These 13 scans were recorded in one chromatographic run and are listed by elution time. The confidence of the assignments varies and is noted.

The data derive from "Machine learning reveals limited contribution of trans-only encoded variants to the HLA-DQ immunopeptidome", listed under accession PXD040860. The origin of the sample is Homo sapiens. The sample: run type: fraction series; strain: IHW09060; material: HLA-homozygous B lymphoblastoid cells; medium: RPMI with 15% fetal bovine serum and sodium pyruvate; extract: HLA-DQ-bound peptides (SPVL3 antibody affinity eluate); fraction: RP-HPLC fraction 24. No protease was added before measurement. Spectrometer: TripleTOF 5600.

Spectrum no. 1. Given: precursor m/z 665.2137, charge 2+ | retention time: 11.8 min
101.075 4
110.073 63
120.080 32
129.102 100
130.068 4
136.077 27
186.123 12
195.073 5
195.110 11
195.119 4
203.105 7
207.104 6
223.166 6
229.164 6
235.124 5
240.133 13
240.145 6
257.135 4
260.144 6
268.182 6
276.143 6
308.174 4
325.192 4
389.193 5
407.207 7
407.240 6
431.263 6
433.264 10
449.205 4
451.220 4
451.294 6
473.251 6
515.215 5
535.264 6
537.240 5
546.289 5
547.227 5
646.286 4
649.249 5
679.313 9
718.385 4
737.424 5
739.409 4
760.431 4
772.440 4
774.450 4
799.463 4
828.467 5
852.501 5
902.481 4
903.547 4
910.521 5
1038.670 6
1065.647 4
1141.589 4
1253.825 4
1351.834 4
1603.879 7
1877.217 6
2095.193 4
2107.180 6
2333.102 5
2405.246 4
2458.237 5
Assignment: unknown

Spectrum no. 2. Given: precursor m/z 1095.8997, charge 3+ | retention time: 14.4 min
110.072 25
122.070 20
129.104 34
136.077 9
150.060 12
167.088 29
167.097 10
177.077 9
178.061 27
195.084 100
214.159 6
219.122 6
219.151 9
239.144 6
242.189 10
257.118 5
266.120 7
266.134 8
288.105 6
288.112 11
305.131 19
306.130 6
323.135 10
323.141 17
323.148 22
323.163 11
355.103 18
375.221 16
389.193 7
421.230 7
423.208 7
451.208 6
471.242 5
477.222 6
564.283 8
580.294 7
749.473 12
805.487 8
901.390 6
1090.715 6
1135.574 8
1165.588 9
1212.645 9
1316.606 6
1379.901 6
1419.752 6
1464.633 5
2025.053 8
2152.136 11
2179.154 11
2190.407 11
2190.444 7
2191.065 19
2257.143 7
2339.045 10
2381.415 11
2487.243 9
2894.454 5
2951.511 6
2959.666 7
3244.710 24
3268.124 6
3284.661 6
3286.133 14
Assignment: no confident match

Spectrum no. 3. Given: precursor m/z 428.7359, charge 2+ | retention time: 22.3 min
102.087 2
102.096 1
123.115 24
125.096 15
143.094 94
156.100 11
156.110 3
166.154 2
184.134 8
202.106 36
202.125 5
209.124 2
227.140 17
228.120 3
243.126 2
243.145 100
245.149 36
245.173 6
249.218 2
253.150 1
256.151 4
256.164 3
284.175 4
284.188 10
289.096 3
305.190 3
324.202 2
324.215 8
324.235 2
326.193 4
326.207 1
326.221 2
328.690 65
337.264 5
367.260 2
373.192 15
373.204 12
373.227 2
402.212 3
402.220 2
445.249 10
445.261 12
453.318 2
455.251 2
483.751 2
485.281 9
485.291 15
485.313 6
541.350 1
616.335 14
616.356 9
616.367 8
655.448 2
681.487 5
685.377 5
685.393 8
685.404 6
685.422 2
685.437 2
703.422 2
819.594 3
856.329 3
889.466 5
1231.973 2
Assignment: no confident match

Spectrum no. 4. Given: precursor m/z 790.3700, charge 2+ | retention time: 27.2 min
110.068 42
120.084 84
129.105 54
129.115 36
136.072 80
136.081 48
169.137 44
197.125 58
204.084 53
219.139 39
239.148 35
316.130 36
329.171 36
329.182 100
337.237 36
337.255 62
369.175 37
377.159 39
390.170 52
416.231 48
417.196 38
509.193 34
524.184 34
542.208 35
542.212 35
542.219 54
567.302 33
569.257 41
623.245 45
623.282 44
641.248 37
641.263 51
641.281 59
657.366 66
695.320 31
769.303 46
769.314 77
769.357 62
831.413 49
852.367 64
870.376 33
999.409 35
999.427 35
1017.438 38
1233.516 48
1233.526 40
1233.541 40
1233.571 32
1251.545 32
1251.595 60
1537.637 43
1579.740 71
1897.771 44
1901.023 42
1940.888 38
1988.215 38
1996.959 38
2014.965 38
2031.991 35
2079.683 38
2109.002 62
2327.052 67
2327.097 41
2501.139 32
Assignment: [+42.0106]-M[+15.9949]NHTVQTFFSPVN
ID confidence: 80%
Close rivals: [+42.0106]-MNH[+15.9949]TVQTFFSPVN, probability 20%
Localization is not certain.
Peak identities (best match):
329.182 y3
542.208 b4
641.263 b5
769.314 b6
870.376 b7
1017.438 b8
1251.545 b10
377.159 b3-CH4SO
524.184 b4-H2O
623.245 b5-H2O
852.367 b7-H2O
999.427 b8-H2O
1233.541 b10-H2O

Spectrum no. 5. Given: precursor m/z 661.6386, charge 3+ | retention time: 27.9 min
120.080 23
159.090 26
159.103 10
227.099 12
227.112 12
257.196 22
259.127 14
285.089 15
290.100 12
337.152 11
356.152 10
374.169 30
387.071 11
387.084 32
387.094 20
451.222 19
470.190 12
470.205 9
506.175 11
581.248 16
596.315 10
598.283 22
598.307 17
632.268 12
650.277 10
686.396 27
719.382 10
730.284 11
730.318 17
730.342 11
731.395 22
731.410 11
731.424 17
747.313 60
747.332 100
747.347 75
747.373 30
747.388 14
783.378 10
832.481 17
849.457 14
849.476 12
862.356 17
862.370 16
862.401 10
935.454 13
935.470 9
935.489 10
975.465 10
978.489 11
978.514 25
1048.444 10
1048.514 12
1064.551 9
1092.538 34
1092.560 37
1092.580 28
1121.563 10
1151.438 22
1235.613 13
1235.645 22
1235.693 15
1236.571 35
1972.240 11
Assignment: FNKDLLTCWDPEENKM
ID confidence: 90%
Elemental formula: C87H131N21O28S2
Theoretical neutral mass: 1981.8914 Da
Order not shown by the fragments: F1-L6, E12-M16
Peak identities:
650.277 y5
747.332 y6
374.169 y6^2
862.356 y7
1048.444 y8
1151.438 y9
731.410 b6
832.481 b7
935.470 b8
1121.563 b9
1236.571 b10
632.268 y5-H2O
730.318 y6-NH3
470.190 int. PEEN
506.175 int. TCWD
598.283 int. PEENK
120.080 imm F
159.090 imm W

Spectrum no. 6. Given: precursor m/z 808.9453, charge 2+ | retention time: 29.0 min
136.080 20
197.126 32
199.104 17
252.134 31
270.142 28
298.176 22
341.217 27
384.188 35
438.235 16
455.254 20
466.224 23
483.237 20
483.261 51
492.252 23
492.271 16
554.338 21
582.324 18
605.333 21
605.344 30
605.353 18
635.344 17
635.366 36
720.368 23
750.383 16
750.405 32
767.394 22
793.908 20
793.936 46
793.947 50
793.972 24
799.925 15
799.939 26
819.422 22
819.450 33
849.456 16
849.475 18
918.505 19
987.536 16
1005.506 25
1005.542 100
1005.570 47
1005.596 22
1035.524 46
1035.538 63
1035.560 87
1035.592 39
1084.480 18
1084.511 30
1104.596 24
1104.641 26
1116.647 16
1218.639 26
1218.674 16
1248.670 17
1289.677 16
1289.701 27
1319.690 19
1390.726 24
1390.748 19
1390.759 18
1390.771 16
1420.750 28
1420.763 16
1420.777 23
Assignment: PVTAGGVANIFDLLET
ID confidence: 90%
Elemental formula: C73H117N17O24
Theoretical neutral mass: 1615.8457 Da
Order not shown by the fragments: P1-V2, A8-N9, I10-T16
Peak identities:
1035.538 y9
1248.670 y12
1319.690 y13
1420.750 y14
197.126 b2
298.176 b3
483.261 b6
582.324 b7
767.394 b9
635.344 b8-H2O
750.383 b9-NH3
554.338 a7
799.925 precursor-H2O^2

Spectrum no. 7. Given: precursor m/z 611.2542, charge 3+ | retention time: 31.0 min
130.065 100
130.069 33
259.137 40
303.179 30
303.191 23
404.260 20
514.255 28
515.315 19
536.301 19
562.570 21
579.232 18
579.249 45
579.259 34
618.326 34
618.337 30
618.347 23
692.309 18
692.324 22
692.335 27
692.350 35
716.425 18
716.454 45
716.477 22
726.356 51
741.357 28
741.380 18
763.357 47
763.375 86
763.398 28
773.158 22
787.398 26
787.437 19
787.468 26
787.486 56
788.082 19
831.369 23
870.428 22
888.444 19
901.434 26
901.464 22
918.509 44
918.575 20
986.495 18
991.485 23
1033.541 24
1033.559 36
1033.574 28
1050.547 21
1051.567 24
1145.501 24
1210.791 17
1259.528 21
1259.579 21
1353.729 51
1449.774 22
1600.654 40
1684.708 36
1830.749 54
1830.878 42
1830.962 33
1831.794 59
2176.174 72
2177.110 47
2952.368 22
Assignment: none found

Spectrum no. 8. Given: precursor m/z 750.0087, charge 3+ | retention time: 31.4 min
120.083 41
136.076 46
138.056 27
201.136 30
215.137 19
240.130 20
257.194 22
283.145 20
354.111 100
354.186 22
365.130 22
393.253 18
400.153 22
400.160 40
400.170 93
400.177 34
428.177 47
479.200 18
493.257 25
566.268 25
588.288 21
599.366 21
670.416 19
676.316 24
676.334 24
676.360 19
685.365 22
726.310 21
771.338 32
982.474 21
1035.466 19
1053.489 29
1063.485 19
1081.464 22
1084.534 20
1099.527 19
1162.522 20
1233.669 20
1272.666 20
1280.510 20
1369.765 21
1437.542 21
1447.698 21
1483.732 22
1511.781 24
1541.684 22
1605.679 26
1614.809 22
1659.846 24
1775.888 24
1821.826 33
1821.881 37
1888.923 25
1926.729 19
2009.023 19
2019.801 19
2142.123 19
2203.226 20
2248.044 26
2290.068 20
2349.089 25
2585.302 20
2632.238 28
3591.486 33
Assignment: no confident match

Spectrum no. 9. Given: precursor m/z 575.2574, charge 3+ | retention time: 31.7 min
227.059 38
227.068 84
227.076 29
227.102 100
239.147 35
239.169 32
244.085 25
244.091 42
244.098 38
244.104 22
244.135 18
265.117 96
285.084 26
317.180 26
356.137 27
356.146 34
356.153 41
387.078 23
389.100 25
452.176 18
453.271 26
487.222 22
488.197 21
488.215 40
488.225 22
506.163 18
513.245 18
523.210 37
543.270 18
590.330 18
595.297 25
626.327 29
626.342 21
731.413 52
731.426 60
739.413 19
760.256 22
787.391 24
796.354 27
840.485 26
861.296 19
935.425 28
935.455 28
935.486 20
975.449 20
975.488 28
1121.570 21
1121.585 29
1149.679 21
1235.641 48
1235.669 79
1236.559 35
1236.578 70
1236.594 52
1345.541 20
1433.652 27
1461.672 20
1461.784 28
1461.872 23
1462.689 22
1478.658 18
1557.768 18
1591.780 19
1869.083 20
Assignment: FNKDLLTCWDPEEN
ID confidence: 90%
Elemental formula: C76H110N18O26S
Theoretical neutral mass: 1722.7559 Da
Order not shown by the fragments: F1-N2, K3-L6, T7-C8, P11-E12
Peak identities:
488.197 y4
488.225 y12^3
731.413 b6
935.455 b8
1121.570 b9
1236.578 b10
1462.689 b12
1591.780 b13
796.354 b13^2
244.091 y2-H2O
244.104 b2-H2O
487.222 b4-H2O
488.215 b4-NH3

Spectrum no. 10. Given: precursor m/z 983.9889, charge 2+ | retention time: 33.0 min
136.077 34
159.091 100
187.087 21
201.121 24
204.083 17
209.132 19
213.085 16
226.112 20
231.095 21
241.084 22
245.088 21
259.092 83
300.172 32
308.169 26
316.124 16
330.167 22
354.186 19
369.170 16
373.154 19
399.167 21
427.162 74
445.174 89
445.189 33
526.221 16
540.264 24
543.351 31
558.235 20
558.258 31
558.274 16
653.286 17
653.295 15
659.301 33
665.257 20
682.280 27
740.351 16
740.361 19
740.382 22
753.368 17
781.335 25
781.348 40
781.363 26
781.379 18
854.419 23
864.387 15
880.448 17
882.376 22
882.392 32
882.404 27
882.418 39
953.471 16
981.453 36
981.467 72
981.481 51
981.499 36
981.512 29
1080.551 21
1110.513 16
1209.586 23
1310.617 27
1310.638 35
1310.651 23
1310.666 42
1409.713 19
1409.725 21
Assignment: EEWLVTVQDTEAHVPDV
ID confidence: 90%
Elemental formula: C87H131N21O31
Theoretical neutral mass: 1965.9320 Da
Order not shown by the fragments: Q8-V14, P15-V17
Peak identities:
330.167 y3
1110.513 y10
1209.586 y11
1310.617 y12
1409.713 y13
259.092 b2
445.174 b3
558.258 b4
753.368 y14-NH3^2
241.084 b2-H2O
427.162 b3-H2O
740.361 b6-H2O
231.095 a2
308.169 int. AHV
159.091 imm W

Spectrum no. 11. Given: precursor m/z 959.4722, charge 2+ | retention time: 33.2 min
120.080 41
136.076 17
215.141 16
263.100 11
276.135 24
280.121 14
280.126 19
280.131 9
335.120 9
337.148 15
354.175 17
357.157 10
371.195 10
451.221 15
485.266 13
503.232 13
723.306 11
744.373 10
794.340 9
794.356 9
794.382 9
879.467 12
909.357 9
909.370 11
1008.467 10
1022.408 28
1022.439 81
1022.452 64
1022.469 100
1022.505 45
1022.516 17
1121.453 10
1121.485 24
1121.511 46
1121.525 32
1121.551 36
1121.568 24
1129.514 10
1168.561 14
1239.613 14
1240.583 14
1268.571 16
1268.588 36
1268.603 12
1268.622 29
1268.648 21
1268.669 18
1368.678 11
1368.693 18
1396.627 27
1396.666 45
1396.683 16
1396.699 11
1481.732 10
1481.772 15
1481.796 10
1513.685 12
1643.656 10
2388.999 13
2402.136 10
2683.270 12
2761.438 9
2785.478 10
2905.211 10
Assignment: LDANRSSYDVFQLEFN
ID confidence: 90%
Elemental formula: C85H124N22O29
Theoretical neutral mass: 1916.8905 Da
Order not shown by the fragments: L1-S7, Y8-D9, L13-E14, F15-N16
Peak identities:
280.131 y2
744.373 b7
1022.452 b9
1121.525 b10
1268.588 b11
1396.666 b12
263.100 y2-NH3
503.232 b9-NH3^2
1368.678 a12
371.195 int. QLE
120.080 imm F
136.076 imm Y

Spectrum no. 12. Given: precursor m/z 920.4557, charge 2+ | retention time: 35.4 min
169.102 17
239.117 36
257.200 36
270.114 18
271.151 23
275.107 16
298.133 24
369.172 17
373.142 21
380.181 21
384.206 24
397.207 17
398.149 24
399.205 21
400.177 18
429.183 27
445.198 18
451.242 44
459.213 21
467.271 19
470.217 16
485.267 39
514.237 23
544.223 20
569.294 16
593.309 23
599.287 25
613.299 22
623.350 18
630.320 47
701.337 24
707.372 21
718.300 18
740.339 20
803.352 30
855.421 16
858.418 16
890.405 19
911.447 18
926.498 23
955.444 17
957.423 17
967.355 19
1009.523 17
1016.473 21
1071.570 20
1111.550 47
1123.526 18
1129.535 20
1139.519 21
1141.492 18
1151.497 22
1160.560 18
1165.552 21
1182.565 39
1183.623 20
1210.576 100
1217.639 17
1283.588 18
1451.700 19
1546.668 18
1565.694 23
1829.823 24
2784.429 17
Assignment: unidentified

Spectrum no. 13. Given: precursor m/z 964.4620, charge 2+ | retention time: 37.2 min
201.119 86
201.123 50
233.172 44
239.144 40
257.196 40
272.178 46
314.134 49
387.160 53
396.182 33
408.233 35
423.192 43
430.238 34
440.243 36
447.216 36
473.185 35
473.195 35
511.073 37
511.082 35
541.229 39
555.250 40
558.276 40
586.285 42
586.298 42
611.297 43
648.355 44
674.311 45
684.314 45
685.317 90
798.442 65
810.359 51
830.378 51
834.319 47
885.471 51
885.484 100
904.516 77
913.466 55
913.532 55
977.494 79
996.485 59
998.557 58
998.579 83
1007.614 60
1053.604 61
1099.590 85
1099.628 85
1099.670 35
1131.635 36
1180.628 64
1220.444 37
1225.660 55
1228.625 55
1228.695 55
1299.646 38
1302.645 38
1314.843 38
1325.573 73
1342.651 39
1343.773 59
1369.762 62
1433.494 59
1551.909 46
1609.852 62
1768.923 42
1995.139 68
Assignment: CRIGQETVQDIVYRTM[+15.9949]
ID confidence: 70%
Close rivals: anything else, probability 30%
Peak identities:
423.192 y3
586.285 y4
685.317 y5
798.442 y6
913.466 y7
430.238 b4
558.276 b5
1342.651 b12
Likely interfering peptide: DLEDLDETISIVEANPR, charge 2, m/z 964.99; its peaks: y2 272.178, b4 473.195, y5 586.298, y8 885.484, y9 998.579, y10 1099.628